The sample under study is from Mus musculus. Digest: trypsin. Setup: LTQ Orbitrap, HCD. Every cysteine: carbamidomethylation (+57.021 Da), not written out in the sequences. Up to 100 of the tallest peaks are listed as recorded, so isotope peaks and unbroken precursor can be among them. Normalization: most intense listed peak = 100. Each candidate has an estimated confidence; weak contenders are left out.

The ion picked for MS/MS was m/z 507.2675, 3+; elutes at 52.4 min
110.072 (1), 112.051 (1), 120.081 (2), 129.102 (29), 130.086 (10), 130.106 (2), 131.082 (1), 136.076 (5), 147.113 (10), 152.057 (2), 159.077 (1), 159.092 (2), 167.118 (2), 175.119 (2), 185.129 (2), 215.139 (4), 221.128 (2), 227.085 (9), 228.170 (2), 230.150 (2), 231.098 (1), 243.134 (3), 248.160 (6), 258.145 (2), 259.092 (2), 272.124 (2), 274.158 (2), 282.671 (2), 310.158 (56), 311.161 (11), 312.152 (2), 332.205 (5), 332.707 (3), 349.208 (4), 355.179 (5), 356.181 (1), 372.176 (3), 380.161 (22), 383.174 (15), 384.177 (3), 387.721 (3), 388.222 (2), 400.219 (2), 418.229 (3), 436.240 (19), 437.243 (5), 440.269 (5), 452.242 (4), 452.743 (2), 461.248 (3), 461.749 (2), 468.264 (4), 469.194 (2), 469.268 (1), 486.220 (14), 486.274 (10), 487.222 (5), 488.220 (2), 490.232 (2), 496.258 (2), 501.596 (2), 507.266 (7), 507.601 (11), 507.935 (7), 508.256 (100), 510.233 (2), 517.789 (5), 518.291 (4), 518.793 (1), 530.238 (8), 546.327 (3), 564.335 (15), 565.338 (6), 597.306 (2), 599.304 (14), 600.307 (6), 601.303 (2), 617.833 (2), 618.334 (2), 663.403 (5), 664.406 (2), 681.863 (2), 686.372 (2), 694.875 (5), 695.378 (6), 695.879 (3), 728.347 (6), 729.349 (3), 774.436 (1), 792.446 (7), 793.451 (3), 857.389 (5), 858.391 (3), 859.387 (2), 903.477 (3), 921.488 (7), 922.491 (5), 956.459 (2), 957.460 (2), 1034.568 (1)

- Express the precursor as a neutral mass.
  Mass (neutral) 1518.781 Da, computed as (m/z − 1.00728) × 3.

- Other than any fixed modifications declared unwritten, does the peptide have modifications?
  Yes, this peptide carries biotinylation on K2.

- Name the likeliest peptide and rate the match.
  MK(+226.08)IEEVKSTTK
Estimated probability: 90%
Alternative assignments: n/a

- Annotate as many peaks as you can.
  y_1-H2O	129.102
y_4	436.240
y_5	564.335
b_2	486.220
b_3	599.304
parent+++ 13C	507.601
y_1	147.113
y_1-NH3	130.086
parent+++	507.266
y_8	921.488
parent+++ 13C2	507.935
y_7	792.446
y_2	248.160
b_3 13C	600.307
b_4	728.347
y_10++ 13C	695.378
y_5 13C	565.338
y_6	663.403
y_9++	517.789
b_5	857.389
y_6++	332.205
y_8 13C	922.491
internal K(+226.08)I-CO	440.269
b_2 13C	487.222
y_4 13C	437.243
y_10++	694.875
y_9++ 13C	518.291
internal IE-CO	215.139
y_8-H2O++	452.242
internal K(+226.08)I	468.264
y_3	349.208
internal IE	243.134
y_4-H2O	418.229
y_10++ 13C2	695.879
b_5 13C	858.391
y_8++	461.248
b_4 13C	729.349
y_7-H2O++	387.721
y_7 13C	793.451
y_6++ 13C	332.707
y_5-H2O	546.327
internal IEE	372.176
y_8-H2O	903.477
y_2-H2O	230.150
b_6	956.459
y_5-NH3++	274.158
internal EE	259.092
internal K(+226.08)IE	597.306
y_1-H2O 13C	130.106
y_8++ 13C	461.749
parent-NH3+++	501.596
y_8-H2O++ 13C	452.743
b_6 13C	957.460
y_5++	282.671
b_2-NH3	469.194
y_7-H2O++ 13C	388.222
y_6 13C	664.406
b_5 13C2	859.387
internal VK	228.170
y_7-H2O	774.436
y_9++ 13C2	518.793
internal K(+226.08)I 13C	469.268
internal EE-CO	231.098
y_9	1034.568

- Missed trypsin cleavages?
  Missed cleavages: 1; C-terminal to K7.